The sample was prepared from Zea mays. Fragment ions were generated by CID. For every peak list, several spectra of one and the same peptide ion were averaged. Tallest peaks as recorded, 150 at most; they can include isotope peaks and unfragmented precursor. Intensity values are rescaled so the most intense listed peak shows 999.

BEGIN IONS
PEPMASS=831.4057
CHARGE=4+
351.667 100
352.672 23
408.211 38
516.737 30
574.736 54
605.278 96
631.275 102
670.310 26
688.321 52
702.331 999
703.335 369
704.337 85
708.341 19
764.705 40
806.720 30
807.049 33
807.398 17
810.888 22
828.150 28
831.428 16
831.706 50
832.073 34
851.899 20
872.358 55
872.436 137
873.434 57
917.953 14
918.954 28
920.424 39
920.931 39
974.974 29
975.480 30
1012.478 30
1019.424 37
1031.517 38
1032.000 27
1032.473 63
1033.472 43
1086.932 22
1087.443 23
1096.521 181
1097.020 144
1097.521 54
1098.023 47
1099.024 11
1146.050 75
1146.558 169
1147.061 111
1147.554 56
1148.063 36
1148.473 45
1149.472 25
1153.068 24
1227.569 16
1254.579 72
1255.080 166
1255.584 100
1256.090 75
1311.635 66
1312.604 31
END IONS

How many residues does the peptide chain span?
29 residues.

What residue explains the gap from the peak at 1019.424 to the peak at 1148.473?
Gap of 129.049 observed, consistent with residue mass 129.043 for glutamate (E).

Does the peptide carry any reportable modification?
Yes; carbamidomethylation on C21.

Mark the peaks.
y5: 605.278
y6: 702.331
y6(2+): 351.667
y7(2+): 408.211
y8: 872.436
y9: 1032.473
y9(2+): 516.737
y15(2+): 810.888
y17(2+): 917.953
y18(2+): 974.974
y19(2+): 1031.517
b7: 872.358
b8: 1019.424
b9: 1148.473
b9(2+): 574.736
b10(2+): 631.275
b14(2+): 851.899
b15(2+): 920.424
b17(2+): 1012.478
b19(2+): 1096.521
b20(2+): 1146.050
b22(2+): 1254.579
y6 isotope: 703.335
y6 2nd isotope: 704.337
y8 isotope: 873.434
b15(2+) isotope: 920.931
y18(2+) isotope: 975.480
y9 isotope: 1033.472
b19(2+) isotope: 1097.020
b19(2+) 2nd isotope: 1097.521
b19(2+) 3rd isotope: 1098.023
b20(2+) isotope: 1146.558
b20(2+) 2nd isotope: 1147.061
b20(2+) 3rd isotope: 1147.554
b9 isotope: 1149.472
b22(2+) isotope: 1255.080
b22(2+) 2nd isotope: 1255.584
b22(2+) 3rd isotope: 1256.090

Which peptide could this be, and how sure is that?
IRNEDDEFEILNTLHPSPAVC[+57.0215]GLPTEEAR (0.99)

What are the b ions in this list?
b7, b8, b9, b10, b14, b15, b17, b19, b20 and b22.